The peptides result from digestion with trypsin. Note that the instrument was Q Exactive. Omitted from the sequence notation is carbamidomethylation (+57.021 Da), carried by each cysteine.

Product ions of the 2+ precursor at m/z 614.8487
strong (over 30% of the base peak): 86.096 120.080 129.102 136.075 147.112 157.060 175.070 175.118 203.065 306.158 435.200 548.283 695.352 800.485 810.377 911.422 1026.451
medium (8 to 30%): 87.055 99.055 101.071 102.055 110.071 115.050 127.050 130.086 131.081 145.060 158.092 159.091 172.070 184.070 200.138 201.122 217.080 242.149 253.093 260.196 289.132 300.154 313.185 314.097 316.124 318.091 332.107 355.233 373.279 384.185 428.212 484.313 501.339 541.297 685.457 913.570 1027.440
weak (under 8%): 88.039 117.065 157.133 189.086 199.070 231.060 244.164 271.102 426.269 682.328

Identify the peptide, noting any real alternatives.
GSGNLDAIQLIK 0.99

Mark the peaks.
immonium L/I = 86.096; immonium N = 87.055; immonium D = 88.039; immonium Q = 101.071; a2 = 117.065; b2-H2O = 127.050; y1-H2O = 129.102; y1-NH3 = 130.086; b2 = 145.060; y1 = 147.112; b3-H2O = 184.070; y2 = 260.196; int LDA = 300.154; int AIQ = 313.185; b4 = 316.124; int IQL = 355.233; y3 = 373.279; int AIQL = 426.269; int DAIQ = 428.212; y4-NH3 = 484.313; y4 = 501.339; y6 = 685.457; y7 = 800.485; y8 = 913.570

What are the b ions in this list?
b2 and b4.

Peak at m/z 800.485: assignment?
m/z 800.485, ion y7, the last 7 residues (DAIQLIK), charge 1+.

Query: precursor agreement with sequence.
Theory gives m/z 614.8484; the error is then +0.4 ppm.

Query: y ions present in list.
y1, y2, y3, y4, y6, y7 and y8.